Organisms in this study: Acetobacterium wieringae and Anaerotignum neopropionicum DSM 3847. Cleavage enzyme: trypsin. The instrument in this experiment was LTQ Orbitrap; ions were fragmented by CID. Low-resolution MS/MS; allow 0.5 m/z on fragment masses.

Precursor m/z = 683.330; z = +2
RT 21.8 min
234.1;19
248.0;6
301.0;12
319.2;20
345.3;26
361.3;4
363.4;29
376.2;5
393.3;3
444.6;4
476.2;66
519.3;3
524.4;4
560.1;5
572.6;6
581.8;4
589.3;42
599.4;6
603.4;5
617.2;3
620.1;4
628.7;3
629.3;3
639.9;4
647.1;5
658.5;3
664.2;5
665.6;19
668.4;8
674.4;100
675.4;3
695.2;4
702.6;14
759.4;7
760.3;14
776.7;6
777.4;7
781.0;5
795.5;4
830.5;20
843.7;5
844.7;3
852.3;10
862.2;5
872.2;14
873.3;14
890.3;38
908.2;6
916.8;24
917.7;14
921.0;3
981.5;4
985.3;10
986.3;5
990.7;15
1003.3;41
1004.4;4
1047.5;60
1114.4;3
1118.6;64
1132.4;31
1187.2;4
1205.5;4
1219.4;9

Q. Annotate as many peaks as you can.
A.
  234.1 y_2
  248.0 b_2
  301.0 b_3-H2O
  319.2 b_3
  345.3 y_3-H2O
  363.4 y_3
  376.2 b_4
  476.2 y_4
  524.4 y_9²⁺
  589.3 y_5
  603.4 y_11²⁺
  647.1 b_6-NH3
  664.2 b_6
  674.4 p-H2O²⁺
  702.6 y_6
  760.3 b_7-NH3
  777.4 b_7
  830.5 y_7
  872.2 b_8-H2O
  873.3 b_8-NH3
  890.3 b_8
  985.3 b_9-H2O
  990.7 y_8
  1003.3 b_9
  1004.4 b_9 iso1
  1047.5 y_9
  1114.4 b_10-H2O
  1118.6 y_10
  1132.4 b_10
  1205.5 y_11
  1219.4 b_11

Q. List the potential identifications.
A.
- C(cam)SAGC(cam)QIIIESK - secure

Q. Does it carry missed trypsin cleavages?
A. None present.

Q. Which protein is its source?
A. FAD-dependent oxidoreductase (LNN31_07980, A0ABY6HLH2, Acetobacterium wieringae), residues 708 to 719 (other genes whose proteins hold it: 4).

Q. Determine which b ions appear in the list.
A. b2, b3, b4, b6, b7, b8, b9, b10 and b11.